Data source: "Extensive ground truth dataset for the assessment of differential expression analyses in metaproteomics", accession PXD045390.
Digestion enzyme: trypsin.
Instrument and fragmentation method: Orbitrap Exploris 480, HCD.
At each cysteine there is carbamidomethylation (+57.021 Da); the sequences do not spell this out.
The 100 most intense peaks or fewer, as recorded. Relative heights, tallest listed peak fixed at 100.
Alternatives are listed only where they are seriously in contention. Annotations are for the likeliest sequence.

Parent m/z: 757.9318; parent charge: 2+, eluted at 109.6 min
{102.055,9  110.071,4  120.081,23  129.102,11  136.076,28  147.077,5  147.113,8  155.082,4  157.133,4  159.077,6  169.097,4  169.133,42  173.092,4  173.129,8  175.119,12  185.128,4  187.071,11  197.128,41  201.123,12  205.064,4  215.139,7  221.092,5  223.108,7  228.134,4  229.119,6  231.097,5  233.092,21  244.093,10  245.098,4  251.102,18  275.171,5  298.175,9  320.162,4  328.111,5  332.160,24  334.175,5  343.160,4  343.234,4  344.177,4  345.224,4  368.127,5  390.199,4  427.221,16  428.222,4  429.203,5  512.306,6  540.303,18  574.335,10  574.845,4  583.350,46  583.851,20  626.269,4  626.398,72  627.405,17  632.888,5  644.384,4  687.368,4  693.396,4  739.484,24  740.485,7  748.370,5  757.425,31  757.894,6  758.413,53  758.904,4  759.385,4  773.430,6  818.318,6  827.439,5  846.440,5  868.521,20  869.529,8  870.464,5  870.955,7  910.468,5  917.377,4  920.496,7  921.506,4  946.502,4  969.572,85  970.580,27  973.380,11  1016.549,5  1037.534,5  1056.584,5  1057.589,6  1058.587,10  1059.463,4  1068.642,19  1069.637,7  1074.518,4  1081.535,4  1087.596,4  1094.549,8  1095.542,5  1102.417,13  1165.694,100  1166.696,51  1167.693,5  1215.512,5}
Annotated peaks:
175.119  y1+ +R
345.224  y3+ +AV
626.398  y6+ +PAL
739.484  y7+ +L
868.521  y8+ +E
969.572  y9+ +T
1068.642  y10+ +V
1165.694  y11+ +P
583.350  y11++
632.888  y12++ +V
251.102  b2+ +YS
233.092  b2-H2O+
332.160  b3-H2O+
223.108  a2+
157.133  int AL-CO
169.097  int PA
169.133  int VP-CO
173.129  int VT-CO
185.128  int AL
197.128  int VP
201.123  int VT
231.097  int TE
298.175  int PVT
427.221  int PVTE
540.303  int PVTEL
102.055  imm(E)
136.076  imm(Y)
428.222  int PVTE iso1
583.851  y11++ iso1
627.405  y6+ iso1
740.485  y7+ iso1
869.529  y8+ iso1
970.580  y9+ iso1
1069.637  y10+ iso1
1166.696  y11+ iso1
1167.693  y11+ iso2
Matches:
#1 YSVPVTELPALAVR 99%
Calculated monoisotopic mass: 1513.8504 Da
Precursor mass error: -0.9 ppm
Share of listed intensity explained: 64%
Bond coverage: 9 of 13
Observed mass: 1513.849 Da
Residues the ladder does not order: Y1-S2, P9-L11, A12-V13